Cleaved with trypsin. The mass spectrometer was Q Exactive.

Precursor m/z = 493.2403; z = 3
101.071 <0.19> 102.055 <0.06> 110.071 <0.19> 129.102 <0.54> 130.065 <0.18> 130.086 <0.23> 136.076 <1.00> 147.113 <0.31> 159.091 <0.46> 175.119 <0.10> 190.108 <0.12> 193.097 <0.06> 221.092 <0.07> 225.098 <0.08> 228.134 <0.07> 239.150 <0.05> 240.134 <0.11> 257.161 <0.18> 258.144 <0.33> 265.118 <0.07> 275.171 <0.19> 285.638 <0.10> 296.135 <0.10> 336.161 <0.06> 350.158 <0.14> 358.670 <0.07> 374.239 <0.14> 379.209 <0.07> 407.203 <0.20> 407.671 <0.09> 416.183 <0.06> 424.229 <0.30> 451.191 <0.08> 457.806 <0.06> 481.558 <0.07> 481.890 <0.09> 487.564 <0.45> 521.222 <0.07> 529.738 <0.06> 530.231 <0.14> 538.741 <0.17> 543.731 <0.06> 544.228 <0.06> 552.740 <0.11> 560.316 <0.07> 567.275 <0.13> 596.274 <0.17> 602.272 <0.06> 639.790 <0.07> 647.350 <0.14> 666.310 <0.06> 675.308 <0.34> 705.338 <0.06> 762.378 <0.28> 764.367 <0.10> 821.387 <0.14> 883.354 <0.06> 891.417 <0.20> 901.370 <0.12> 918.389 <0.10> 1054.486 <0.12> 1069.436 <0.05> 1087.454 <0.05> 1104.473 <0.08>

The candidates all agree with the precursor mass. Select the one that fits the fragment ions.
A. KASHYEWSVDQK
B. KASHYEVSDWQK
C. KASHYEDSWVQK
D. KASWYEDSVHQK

C, peptide KASHYEDSWVQK.

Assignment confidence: very strong
Ion assignments:
- 136.076: imm(Y)
- 129.102: y1-H2O
- 159.091: imm(W)
- 487.564: parent-NH3+++
- 675.308: y11++
- 258.144: y2-NH3
- 147.113: y1
- 424.229: b4
- 762.378: y6
- 130.086: y1-NH3
- 407.203: b4-NH3
- 891.417: y7
- 110.071: imm(H)
- 101.071: imm(Q)
- 275.171: y2
- 257.161: y2-H2O
- 596.274: y9++
- 647.350: y5
- 374.239: y3
- 350.158: b6-NH3++
- 1054.486: y8
- 901.370: b8-NH3
- 552.740: b9++
- 285.638: b5-NH3++
- 296.135: int(ASH)
- 918.389: b8
- 407.671: b7-NH3++
- 1104.473: b9
- 225.098: int(SH)
- 451.191: b8-NH3++
- 358.670: b6++
- 639.790: y10++
- 228.134: int(VQ)
- 560.316: y4
- 416.183: b7++
- 602.272: b10++
- 102.055: imm(E)
- 544.228: b9-NH3++
- 543.731: b9-H2O++
- 666.310: b11++
- 1087.454: b9-NH3